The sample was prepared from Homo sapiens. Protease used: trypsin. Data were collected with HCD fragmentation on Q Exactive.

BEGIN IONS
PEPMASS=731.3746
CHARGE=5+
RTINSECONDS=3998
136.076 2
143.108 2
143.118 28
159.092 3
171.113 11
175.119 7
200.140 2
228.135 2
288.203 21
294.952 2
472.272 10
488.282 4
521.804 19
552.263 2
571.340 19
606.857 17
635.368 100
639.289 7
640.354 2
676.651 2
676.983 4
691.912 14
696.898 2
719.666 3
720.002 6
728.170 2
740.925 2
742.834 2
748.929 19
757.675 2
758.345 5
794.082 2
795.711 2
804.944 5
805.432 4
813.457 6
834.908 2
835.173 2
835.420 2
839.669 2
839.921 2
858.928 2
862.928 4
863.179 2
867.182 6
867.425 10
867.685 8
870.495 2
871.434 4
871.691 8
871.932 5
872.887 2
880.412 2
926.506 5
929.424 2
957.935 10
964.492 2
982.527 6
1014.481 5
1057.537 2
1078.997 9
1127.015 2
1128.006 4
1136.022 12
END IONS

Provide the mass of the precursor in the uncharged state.
From (m/z − 1.00728) × 5 we get 3651.837 Da.

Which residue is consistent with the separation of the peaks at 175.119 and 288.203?
Gap 113.084: leucine or isoleucine (L/I), residue mass 113.084.

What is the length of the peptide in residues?
32 amino acid residues.

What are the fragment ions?
175.119: y1 +R, 288.203: y2 +L, 488.282: y4 +AE, 472.272: y8++, 521.804: y9++ +V, 571.340: y10++ +V, 606.857: y11++ +A, 635.368: y12++ +G, 691.912: y13++ +L, 748.929: y14++ +N, 813.457: y15++ +Q(deam), 1057.537: y19++, 171.113: b2 +GL, 880.412: b8, 552.263: b14+++, 957.935: b16++ +ME, 1014.481: b17++ +L, 676.651: b17+++, 1078.997: b18++ +Q(deam), 719.666: b18+++, 1136.022: b19++ +N, 757.675: b19+++, 926.506: y8-NH3, 804.944: y15-NH3++, 1127.015: b19-H2O++, 143.118: a2, 200.140: int(AK), 228.135: int(NL), 159.092: immonium W, 676.983: b17+++ isotope, 720.002: b18+++ isotope

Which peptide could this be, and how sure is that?
  GLENTLHDAKHWHDMELQ(deam)NLGAVVGRLEAELR (prob. 0.90)
  GLENTLHDAKHWHDMELQN(deam)LGAVVGRLEAELR (prob. 0.05)
Localization is not certain.

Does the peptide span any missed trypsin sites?
Yes, 2; the enzyme did not cut after K10 and R26.

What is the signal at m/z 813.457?
What appears at m/z 813.457 is y15++, namely the last 15 residues (QNLGAVVGRLEAELR), charge 2+.

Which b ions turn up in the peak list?
b2, b8, b14, b16, b17, b18 and b19.